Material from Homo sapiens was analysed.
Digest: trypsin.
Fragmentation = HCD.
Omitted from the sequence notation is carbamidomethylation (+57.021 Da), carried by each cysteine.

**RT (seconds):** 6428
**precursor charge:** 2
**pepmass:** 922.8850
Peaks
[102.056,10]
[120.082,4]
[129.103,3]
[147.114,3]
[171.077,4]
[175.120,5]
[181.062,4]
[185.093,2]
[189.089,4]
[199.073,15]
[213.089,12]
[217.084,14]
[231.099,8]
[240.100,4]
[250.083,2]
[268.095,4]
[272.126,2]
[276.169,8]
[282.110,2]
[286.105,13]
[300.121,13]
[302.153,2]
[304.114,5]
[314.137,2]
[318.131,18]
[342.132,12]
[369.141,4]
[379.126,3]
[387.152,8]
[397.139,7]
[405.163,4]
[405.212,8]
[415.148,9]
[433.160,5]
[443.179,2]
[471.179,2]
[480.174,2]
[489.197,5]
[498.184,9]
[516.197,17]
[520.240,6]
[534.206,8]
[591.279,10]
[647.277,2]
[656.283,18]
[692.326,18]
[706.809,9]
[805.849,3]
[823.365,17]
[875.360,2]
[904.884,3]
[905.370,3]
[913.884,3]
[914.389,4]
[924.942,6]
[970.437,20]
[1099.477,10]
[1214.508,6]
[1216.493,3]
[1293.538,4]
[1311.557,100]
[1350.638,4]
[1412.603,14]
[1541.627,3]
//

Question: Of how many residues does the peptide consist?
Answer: It has 16 residues.

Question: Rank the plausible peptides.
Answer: ESSETPDQ(deam)FMTADETR
P(correct): 99%
Next best: n/a

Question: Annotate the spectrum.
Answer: 102.056 [a1]; 120.082 [imm(F)]; 175.120 [y1]; 185.093 [int(PD-CO)]; 189.089 [a2]; 199.073 [b2-H2O]; 213.089 [int(PD)]; 217.084 [b2]; 231.099 [int(ET)]; 276.169 [y2]; 286.105 [b3-H2O]; 300.121 [int(SET-H2O)]; 304.114 [b3]; 314.137 [int(TPD)]; 318.131 [int(SET)]; 342.132 [int(PDQ(deam))]; 405.163 [a4]; 405.212 [y3]; 415.148 [b4-H2O]; 433.160 [b4]; 443.179 [int(ETPD)]; 489.197 [int(PDQ(deam)F)]; 516.197 [b5-H2O]; 520.240 [y4]; 534.206 [b5]; 591.279 [y5]; 647.277 [y11-H2O++]; 656.283 [y11++]; 692.326 [y6]; 706.809 [y12++]; 805.849 [y14-H2O++]; 823.365 [y7]; 913.884 [prec-H2O++]; 914.389 [prec-H2O++ isotope]; 970.437 [y8]; 1099.477 [y9]; 1214.508 [y10]; 1293.538 [y11-H2O]; 1311.557 [y11]; 1412.603 [y12]

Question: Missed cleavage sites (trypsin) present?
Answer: None present.